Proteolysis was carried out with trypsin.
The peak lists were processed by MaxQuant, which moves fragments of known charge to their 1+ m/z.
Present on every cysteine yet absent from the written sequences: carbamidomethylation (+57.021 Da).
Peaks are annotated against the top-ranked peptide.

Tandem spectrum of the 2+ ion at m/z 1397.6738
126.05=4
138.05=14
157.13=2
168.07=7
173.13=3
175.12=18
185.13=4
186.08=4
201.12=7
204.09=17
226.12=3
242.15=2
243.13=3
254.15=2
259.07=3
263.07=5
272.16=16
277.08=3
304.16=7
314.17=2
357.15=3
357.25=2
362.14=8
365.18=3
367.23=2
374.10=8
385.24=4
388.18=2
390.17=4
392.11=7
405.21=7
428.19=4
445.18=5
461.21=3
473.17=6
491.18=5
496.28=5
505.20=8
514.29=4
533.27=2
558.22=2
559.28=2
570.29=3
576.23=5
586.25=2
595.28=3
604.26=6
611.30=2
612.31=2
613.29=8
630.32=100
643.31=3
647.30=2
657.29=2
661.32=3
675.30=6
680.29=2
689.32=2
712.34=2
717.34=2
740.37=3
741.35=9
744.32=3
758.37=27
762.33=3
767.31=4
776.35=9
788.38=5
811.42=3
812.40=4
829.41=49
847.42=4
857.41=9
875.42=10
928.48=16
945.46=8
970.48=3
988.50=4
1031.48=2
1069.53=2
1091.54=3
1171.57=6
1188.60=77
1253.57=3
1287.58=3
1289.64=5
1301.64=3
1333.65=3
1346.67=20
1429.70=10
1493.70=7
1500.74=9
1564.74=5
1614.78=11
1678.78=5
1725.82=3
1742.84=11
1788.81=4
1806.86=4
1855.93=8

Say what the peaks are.
mz,ion
157.13,int. LA-CO
173.13,a2
175.12,y1
185.13,int. LA
201.12,b2
226.12,int. QP
242.15,int. IQ
243.13,int. LE
254.15,b3-H2O
259.07,int. EM[Oxidation]-H2O
263.07,int. M[Oxidation]D
272.16,b3
277.08,int. EM[Oxidation]
304.16,y2
357.25,a4
362.14,int. M[Oxidation]DV
367.23,b4-H2O
374.10,int. EM[Oxidation]D-H2O
385.24,b4
388.18,y3-NH3
390.17,int. LEM[Oxidation]
392.11,int. EM[Oxidation]D
405.21,y3
461.21,int. ALEM[Oxidation]
491.18,int. EM[Oxidation]DV
496.28,b5-H2O
505.20,int. LEM[Oxidation]D
514.29,b5
533.27,y4
559.28,int. PYVAQ
612.31,y5-H2O
613.29,y5-NH3
630.32,y5
643.31,b6-H2O
661.32,b6
740.37,y6-H2O
741.35,y6-NH3
758.37,y6
776.35,b7
811.42,b8-CH4SO
812.40,y7-NH3
829.41,y7
847.42,a8
857.41,b8-H2O
875.42,b8
928.48,y8
970.48,b9-H2O
988.50,b9
1091.54,y9
1171.57,y10-NH3
1188.60,y10
1253.57,y22-NH3++
1289.64,y11
1301.64,b12
1346.67,y12
1429.70,y13-CH4SO
1493.70,y13
1500.74,y14-CH4SO
1564.74,y14
1614.78,y15-CH4SO
1678.78,y15
1742.84,y16-CH4SO
1806.86,y16
1855.93,y17-CH4SO

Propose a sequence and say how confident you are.
SLALEM[Oxidation]DVIQNAM[Oxidation]GTPYVAQPQTER
Certainty: 99%

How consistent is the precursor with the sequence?
The m/z should be 1397.6729 in theory, so the error is +0.6 ppm.

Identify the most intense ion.
Identity of m/z 630.32: y5 - the last 5 residues (PQTER), charge 1+.

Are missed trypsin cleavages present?
None.